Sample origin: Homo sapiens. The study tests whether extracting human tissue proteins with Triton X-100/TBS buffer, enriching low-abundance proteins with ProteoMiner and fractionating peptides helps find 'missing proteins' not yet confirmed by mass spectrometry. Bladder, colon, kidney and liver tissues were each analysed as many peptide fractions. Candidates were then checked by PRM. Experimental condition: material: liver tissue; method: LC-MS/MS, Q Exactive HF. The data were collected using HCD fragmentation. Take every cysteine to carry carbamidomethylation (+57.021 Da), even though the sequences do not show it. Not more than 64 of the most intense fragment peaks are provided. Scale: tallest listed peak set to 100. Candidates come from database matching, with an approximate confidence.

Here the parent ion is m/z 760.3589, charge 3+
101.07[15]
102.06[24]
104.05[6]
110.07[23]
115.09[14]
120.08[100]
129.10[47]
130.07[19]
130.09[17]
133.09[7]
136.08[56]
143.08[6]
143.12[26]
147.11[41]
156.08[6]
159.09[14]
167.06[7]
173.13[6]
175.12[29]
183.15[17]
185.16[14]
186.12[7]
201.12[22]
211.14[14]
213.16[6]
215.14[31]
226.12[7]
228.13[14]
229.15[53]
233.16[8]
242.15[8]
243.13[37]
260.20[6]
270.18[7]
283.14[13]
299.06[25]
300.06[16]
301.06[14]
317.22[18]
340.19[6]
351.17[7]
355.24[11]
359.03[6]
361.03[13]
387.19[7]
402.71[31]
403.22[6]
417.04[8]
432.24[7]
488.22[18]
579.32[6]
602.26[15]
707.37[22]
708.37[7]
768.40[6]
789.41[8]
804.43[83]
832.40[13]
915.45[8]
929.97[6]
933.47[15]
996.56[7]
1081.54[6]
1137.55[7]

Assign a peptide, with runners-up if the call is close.
1. IEMGGNPLENSGFEPGAFDGLK	0.99

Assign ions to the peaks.
ion	m/z
y1+	147.11
y2+	260.20
y3+	317.22
y4+	432.24
y5+	579.32
y7+	707.37
y8+	804.43
y8++	402.71
y9+	933.47
y11+	1137.55
b2+	243.13
b5+	488.22
b6+	602.26
y1-H2O+	129.10
y1-NH3+	130.09
y9-H2O+	915.45
a2+	215.14
PL-CO internal	183.15
PL internal	211.14
PGA internal	226.12
PLE internal	340.19
imm(E)	102.06
imm(M)	104.05
imm(F)	120.08